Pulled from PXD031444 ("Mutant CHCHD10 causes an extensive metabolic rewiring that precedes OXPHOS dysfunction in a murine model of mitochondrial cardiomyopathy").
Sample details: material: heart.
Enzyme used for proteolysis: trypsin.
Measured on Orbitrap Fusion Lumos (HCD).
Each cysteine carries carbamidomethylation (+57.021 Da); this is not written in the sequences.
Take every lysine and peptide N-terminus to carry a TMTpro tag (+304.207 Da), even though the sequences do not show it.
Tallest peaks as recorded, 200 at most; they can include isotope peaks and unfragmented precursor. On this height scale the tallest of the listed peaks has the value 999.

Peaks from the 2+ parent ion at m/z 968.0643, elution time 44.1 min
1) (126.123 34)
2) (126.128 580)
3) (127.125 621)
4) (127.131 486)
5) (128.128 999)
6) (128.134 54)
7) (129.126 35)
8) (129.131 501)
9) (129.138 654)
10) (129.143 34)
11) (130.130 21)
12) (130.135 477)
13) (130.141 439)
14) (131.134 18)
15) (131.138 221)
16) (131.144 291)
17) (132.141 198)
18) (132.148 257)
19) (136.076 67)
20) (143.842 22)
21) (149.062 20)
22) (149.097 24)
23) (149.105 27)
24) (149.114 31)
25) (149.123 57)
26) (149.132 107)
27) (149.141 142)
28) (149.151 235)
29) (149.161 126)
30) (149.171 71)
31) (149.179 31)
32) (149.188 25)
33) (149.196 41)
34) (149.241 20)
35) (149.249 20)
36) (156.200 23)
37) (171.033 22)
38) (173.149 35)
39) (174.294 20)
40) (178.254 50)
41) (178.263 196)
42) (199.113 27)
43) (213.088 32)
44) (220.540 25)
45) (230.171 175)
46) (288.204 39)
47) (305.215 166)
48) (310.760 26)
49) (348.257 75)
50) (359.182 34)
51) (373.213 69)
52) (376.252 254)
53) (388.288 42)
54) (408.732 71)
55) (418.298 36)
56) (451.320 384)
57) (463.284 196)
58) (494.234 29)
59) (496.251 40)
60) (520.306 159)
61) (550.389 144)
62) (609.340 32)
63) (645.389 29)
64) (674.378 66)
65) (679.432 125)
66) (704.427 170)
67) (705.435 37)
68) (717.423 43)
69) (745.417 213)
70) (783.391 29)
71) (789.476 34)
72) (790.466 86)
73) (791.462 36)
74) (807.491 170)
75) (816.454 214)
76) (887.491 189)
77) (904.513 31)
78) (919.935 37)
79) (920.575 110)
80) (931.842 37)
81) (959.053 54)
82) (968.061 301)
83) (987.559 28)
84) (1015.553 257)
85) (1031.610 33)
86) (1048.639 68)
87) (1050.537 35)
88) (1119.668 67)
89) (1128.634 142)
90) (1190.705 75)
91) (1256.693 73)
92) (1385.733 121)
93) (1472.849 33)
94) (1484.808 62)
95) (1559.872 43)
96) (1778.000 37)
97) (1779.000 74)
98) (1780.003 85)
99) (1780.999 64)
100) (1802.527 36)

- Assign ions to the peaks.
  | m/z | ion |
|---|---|
| 128.128 | reporter |
| 129.138 | reporter |
| 127.125 | reporter |
| 126.128 | reporter |
| 129.131 | reporter |
| 127.131 | reporter |
| 130.135 | reporter |
| 130.141 | reporter |
| 451.320 | y1 |
| 968.061 | precursor²⁺ |
| 131.144 | reporter |
| 132.148 | reporter |
| 1015.553 | b9 |
| 376.252 | b1 |
| 131.138 | reporter |
| 816.454 | b7 |
| 745.417 | b6 |
| 132.141 | reporter |
| 463.284 | b2 |
| 887.491 | b8 |
| 807.491 | y4 |
| 305.215 | tag ion |
| 520.306 | b3 |
| 550.389 | y2 |
| 1128.634 | b10 |
| 679.432 | y3 |
| 1385.733 | b12 |
| 920.575 | y5 |
| 790.466 | y4-NH3 |
| 348.257 | a1 |
| 1190.705 | y8 |
| 1256.693 | b11 |
| 1048.639 | y6 |
| 1119.668 | y7 |
| 674.378 | b5 |
| 1484.808 | b13 |
| 959.053 | precursor-H2O²⁺ |
| 128.134 | reporter |
| 717.423 | a6 |
| 1559.872 | y13 |
| 496.251 | internal PGAAAQ |
| 791.462 | y4-NH3 isotope |
| 129.126 | reporter |
| 126.123 | reporter |
| 789.476 | y4-H2O |
| 129.143 | reporter |
| 1031.610 | y6-NH3 |
| 1472.849 | y12 |
| 987.559 | a9 |
| 130.130 | reporter |
| 131.134 | reporter |

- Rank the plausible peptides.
  - ASGPGAAAQIQEVK (confidence 0.99)

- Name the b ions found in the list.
  b1, b2, b3, b5, b6, b7, b8, b9, b10, b11, b12 and b13.

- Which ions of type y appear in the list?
  y1, y2, y3, y4, y5, y6, y7, y8, y12 and y13.

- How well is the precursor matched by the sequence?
  Theoretical m/z = 968.0614, thus error = +3.0 ppm.